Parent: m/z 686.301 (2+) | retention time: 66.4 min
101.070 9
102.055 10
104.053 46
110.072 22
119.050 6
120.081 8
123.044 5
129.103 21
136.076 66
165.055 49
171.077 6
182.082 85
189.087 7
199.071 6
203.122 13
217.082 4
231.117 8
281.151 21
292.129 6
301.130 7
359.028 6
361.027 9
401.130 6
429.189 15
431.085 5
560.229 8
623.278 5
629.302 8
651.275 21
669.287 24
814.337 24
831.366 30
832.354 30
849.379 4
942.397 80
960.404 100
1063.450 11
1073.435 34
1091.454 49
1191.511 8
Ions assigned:
182.082: y1 +Y
281.151: y2 +V
217.082: b2 +ES
669.287: b6
832.354: b7 +Y
960.404: b8 +Q
1091.454: b9 +M
199.071: b2-H2O
401.130: b4-H2O
651.275: b6-H2O
814.337: b7-H2O
942.397: b8-H2O
1073.435: b9-H2O
102.055: a1
189.087: a2
1063.450: a9
203.122: int. MV-CO
231.117: int. MV
292.129: int. YQ
301.130: int. HY
429.189: int. HYQ
560.229: int. HYQM
101.070: immonium Q
104.053: immonium M
110.072: immonium H
136.076: immonium Y
Shortlist:
1) ESDSIHYQMVY 99%
PTMs: none
Theoretical neutral mass: 1370.5813 Da
Backbone bonds with an ion: 6 of 10
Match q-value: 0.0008
Protein match: ER membrane protein complex subunit 1 (EMC1, Q8N766)
Position in protein: 169-179
Protein's organism: Homo sapiens
Order taken from the database: E1-S2, D3-H6

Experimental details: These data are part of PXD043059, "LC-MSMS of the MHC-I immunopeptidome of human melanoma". Derived from Homo sapiens. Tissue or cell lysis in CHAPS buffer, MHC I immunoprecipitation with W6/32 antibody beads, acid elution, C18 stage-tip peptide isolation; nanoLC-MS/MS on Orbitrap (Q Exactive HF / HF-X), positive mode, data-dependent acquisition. Conditions of this sample: extract: MHC class I immunoprecipitated peptides. Take into account that no protease digestion was applied to these peptides.